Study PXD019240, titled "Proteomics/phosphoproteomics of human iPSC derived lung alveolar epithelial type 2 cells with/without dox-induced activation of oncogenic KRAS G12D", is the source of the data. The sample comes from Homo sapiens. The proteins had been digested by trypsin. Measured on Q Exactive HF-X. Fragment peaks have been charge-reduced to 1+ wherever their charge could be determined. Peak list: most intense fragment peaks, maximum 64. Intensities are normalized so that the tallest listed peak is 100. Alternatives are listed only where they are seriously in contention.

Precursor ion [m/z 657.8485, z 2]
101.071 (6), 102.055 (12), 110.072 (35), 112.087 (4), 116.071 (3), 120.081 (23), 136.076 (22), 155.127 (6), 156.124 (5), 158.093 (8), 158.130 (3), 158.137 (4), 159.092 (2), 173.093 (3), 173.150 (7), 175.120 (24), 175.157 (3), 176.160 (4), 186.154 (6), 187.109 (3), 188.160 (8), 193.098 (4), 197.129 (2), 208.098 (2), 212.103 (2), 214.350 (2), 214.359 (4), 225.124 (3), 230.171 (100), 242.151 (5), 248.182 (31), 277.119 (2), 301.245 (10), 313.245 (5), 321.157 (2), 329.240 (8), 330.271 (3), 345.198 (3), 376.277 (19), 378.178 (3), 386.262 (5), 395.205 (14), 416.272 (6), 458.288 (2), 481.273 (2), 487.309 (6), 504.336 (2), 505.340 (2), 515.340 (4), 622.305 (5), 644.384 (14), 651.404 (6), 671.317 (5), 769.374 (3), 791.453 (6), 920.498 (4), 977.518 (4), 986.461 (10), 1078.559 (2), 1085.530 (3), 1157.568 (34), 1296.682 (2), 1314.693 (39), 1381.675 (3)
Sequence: [TMT6plex]-VSVEFEGYR
How sure: high
Modified residues: a TMT 6/10/11-plex tag on the N-terminus
Precursor mass error: +0.4 ppm
Cleavages seen: 8 of 8
Observed mass: 1313.682 Da
Order taken from the database: none
Fragment matches:
| m/z | ion |
|---|---|
| 102.055 | imm E |
| 112.087 | imm R-NH3 |
| 120.081 | imm F |
| 136.076 | imm Y |
| 158.093 | y1-NH3 |
| 175.120 | y1 |
| 230.171 | intact tag |
| 301.245 | a1 |
| 321.157 | y2-NH3 |
| 329.240 | b1 |
| 378.178 | y3-NH3 |
| 395.205 | y3 |
| 416.272 | b2 |
| 515.340 | b3 |
| 644.384 | b4 |
| 671.317 | y5 |
| 791.453 | b5 |
| 920.498 | b6 |
| 977.518 | b7 |
| 986.461 | y8 |
| 1314.693 | prec |